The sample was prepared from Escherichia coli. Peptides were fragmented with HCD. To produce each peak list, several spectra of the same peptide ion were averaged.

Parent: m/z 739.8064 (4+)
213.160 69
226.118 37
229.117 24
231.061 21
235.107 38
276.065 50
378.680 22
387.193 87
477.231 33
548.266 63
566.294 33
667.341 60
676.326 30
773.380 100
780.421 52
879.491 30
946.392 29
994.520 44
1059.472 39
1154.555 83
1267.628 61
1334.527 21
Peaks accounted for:
477.231	y4
548.266	y5 +A
676.326	y6 +Q
773.380	y7 +P
387.193	y7 2+
946.392	b7
1059.472	b8 +I
1334.527	b10 +C(+57.02)D
378.680	y7-NH3 2+
226.118	PQ internal
229.117	DL internal
231.061	DD internal
276.065	C(+57.02)D internal
Assignment: FTDMHQWIC(+57.02)DLEDFDDDPQASNEK
Probability correct: 0.90
Modifications: carbamidomethylation on C9 | Formula: C126H178N32O47S2 | Calculated monoisotopic mass: 2955.1964 Da | Share of listed intensity explained: 54% | Cleavages seen: 7 of 23 | Protein: Protein IscX (iscX, P0C0L9) | Protein positions: 29-52 | Species: Escherichia coli